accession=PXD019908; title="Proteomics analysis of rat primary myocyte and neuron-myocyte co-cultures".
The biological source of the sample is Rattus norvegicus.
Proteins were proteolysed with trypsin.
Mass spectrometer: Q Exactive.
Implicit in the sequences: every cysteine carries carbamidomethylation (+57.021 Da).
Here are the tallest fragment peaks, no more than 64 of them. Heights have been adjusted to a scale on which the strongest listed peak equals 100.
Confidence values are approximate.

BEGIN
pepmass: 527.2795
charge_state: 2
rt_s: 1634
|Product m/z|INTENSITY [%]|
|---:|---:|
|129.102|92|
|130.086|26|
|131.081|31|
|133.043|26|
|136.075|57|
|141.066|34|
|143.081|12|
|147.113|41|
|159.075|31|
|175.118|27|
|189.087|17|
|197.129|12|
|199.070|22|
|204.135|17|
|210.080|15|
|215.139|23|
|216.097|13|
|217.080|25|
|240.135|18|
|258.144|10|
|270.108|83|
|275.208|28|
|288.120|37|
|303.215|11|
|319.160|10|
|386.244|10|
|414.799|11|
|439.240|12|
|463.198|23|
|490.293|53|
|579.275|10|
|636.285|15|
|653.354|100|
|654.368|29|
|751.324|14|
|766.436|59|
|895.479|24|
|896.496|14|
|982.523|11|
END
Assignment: ASEIYSQKK (very high, 99%)
Formula: C46H76N12O16; Monoisotopic mass: 1052.5502 Da; Mass error: -5.5 ppm; Matched intensity: 73%; Order not shown by the fragments: S6-Q7
Fragment matches: 129.10 -> y1-H2O, 130.09 -> y1-NH3, 131.08 -> a2, 136.08 -> imm Y, 141.07 -> b2-H2O, 147.11 -> y1, 159.08 -> b2, 189.09 -> int. SE-CO, 199.07 -> int. SE-H2O, 216.10 -> int. SQ, 217.08 -> int. SE, 270.11 -> b3-H2O, 275.21 -> y2, 288.12 -> b3, 386.24 -> y3-NH3, 439.24 -> y7-H2O++, 490.29 -> y4, 653.35 -> y5, 766.44 -> y6, 895.48 -> y7, 982.52 -> y8